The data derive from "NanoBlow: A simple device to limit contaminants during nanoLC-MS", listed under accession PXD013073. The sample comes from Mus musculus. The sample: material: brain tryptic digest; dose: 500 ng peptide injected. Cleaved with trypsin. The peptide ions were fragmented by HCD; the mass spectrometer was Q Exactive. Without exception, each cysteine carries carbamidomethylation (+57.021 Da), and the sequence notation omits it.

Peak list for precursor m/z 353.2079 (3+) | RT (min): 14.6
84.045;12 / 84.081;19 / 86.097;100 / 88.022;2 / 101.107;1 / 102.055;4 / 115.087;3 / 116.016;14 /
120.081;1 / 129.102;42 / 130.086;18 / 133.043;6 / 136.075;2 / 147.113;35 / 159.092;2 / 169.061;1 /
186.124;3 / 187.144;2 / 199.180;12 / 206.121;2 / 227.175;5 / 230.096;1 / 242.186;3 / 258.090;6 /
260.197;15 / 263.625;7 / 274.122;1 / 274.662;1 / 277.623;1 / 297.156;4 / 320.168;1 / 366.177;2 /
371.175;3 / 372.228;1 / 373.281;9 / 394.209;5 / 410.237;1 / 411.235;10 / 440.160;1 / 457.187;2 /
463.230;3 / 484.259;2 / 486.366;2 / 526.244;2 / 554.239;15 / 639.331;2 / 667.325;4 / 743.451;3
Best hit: EGKPCIIIK (99%)
PTMs: only the fixed ones; Chemical formula: C47H84N12O13S; Calculated mass: 1056.6002 Da; Share of listed intensity explained: 85%; Bonds covered: 5 of 8; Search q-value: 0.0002; Species: Mus musculus; Neutral mass: 1056.602 Da; Order not fixed by the main ion series: E1-K3, P4-C5
Peak labels: 84.045: imm E-H2O | 84.081: imm K-NH3 | 86.097: imm L/I | 101.107: imm K | 102.055: a1 | 129.102: y1-H2O | 130.086: y1-NH3 | 133.043: imm C(cam) | 147.113: y1 | 169.061: b2-H2O | 186.124: internal GK | 187.144: y3^2+ | 199.180: internal II-CO | 227.175: internal II | 230.096: internal PC-CO | 242.186: y2-H2O | 258.090: internal PC | 260.197: y2 | 274.122: internal CI | 277.623: b5-H2O^2+ | 297.156: b3-H2O | 371.175: internal PCI | 372.228: y6^2+ | 373.281: y3 | 394.209: b4-H2O | 484.259: internal PCII | 486.366: y4 | 554.239: b5-H2O | 667.325: b6-H2O | 743.451: y6